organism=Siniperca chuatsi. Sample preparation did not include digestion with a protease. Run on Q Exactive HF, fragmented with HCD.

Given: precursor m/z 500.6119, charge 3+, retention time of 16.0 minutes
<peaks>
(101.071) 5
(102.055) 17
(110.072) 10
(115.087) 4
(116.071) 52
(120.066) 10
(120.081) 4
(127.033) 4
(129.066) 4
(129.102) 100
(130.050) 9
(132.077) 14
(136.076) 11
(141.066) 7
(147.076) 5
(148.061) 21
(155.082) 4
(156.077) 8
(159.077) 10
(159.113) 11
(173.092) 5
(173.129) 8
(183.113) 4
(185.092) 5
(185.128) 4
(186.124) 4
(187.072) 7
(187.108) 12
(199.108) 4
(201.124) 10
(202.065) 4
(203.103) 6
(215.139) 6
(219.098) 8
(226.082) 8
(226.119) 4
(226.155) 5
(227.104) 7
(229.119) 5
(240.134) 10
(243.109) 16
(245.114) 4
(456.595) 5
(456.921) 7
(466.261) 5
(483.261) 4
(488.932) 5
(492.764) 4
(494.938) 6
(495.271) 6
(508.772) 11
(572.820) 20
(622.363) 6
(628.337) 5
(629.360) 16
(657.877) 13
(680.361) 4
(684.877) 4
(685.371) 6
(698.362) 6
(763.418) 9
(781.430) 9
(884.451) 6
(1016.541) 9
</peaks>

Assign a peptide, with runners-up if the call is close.
NQIKGEVDRKLAE [near certain]

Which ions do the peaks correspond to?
[(101.071, "Imm-Q"), (102.055, "Imm-E"), (130.050, "y1-18"), (148.061, "y1"), (219.098, "y2"), (226.082, "b2-17"), (243.109, "b2"), (494.938, "prec-17^3"), (495.271, "prec-17^3 isotope"), (508.772, "y9^2"), (572.820, "y10^2"), (629.360, "y11^2"), (684.877, "y12-17^2"), (884.451, "b8"), (1016.541, "y9")]

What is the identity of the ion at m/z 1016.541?
m/z 1016.541: y9, the last 9 residues (GEVDRKLAE), charge 1+.

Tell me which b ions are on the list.
b2 and b8.